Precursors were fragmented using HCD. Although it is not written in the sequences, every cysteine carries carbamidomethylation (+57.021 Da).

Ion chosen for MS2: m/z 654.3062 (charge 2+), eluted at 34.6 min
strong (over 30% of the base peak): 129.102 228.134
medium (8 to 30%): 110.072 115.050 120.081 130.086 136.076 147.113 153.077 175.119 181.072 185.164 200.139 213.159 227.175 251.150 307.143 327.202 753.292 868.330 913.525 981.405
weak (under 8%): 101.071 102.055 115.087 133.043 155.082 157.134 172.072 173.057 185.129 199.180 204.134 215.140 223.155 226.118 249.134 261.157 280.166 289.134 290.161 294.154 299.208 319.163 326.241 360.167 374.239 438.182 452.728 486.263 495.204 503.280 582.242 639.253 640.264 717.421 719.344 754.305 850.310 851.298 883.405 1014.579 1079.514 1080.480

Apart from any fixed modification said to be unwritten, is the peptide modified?
Yes. Modification entry: carbamylation on the N-terminus.

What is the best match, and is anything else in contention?
* (carb)-ALVIDNGSGMCK	firm

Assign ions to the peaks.
mz,ion
147.113,y1
307.143,y2
438.182,y3
495.204,y4
582.242,y5
639.253,y6
753.292,y7
868.330,y8
981.405,y9
1080.480,y10
115.050,b1
228.134,b2
327.202,b3
129.102,y1-H2O
130.086,y1-NH3
289.134,y2-H2O
850.310,y8-H2O
851.298,y8-NH3
200.139,a2
299.208,a3
172.072,NG internal
185.164,LV-CO internal
213.159,LV internal
326.241,LVI internal
133.043,imm. C(cam)

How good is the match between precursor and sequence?
The error is -2.4 ppm, given a calculated m/z of 654.3078.

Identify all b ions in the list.
b1, b2 and b3.

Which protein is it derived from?
Actin, cytoplasmic 2 (ACTG1, P63261), residues 7 to 18.